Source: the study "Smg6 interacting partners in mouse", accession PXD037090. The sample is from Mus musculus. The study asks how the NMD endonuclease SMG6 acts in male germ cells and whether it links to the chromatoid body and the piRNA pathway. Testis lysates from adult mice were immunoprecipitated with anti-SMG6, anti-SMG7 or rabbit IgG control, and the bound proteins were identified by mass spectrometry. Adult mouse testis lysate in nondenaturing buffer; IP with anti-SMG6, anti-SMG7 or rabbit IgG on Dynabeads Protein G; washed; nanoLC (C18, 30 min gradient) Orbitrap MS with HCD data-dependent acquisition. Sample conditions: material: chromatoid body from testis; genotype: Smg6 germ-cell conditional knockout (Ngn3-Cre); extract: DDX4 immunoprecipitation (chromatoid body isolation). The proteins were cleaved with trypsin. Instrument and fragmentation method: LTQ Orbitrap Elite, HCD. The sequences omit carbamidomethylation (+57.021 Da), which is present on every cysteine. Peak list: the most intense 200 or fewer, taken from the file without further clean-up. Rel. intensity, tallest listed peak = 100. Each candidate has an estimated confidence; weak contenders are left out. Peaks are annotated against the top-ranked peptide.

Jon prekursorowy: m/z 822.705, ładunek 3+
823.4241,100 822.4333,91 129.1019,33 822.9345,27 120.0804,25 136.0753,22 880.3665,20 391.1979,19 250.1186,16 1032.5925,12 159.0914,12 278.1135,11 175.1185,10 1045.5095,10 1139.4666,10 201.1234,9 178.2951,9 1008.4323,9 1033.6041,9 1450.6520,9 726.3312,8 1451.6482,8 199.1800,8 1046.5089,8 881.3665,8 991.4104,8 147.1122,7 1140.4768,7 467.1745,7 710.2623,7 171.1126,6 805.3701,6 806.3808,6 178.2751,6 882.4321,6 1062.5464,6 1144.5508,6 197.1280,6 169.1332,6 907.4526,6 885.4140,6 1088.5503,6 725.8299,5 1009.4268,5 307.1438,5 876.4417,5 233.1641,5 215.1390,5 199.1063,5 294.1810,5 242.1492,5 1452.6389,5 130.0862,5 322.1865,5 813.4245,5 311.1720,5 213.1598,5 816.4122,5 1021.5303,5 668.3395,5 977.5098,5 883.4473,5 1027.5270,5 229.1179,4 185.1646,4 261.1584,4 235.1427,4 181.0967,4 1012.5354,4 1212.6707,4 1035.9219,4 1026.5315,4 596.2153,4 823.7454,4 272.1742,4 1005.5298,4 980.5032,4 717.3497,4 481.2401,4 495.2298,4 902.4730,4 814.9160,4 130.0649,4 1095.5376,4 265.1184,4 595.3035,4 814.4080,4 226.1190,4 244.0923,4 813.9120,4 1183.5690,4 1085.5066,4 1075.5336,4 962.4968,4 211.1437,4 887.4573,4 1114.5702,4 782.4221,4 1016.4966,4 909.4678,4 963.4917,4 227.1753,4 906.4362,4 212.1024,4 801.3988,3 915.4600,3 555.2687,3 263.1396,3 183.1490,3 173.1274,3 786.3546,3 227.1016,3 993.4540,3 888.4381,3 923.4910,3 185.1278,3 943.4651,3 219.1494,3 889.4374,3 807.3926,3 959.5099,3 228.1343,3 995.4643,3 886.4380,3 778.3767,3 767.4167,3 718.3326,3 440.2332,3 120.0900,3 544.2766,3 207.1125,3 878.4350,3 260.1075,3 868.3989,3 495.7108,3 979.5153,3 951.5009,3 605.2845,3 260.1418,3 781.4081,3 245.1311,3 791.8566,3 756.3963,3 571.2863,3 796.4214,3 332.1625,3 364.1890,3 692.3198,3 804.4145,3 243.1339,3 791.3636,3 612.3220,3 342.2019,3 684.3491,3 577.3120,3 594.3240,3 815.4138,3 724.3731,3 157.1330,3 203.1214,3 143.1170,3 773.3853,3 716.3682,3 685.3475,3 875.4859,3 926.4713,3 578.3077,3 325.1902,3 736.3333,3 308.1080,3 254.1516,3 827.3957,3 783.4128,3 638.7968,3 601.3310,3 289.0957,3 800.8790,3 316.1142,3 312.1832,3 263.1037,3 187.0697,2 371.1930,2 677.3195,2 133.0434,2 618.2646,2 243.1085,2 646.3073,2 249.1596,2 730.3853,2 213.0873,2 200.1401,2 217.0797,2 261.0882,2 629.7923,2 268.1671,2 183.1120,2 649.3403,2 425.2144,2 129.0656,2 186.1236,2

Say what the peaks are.
- y1, 147.1122
- y2, 307.1438
- y3, 467.1745
- y4, 596.2153
- y5, 710.2623
- y7, 880.3665
- y8, 1008.4323
- y9, 1139.4666
- y12, 1450.6520
- y12++, 725.8299
- b2, 278.1135
- b3, 391.1979
- b6, 786.3546
- b7, 885.4140
- y1-H2O, 129.1019
- y1-NH3, 130.0862
- y8-H2O++, 495.7108
- y10-NH3++, 618.2646
- b2-NH3, 261.0882
- b7-NH3, 868.3989
- a2, 250.1186
- TYV internal, 364.1890
- MTYV internal, 495.2298
- imm(C(cam)), 133.0434
- imm(Y), 136.0753
- y12++ M+1, 726.3312
- y7 M+1, 881.3665
- y8 M+1, 1009.4268
- y9 M+1, 1140.4768
- y12 M+1, 1451.6482

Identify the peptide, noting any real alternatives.
NYLMTYVMPTLMQGLNECCK [99%]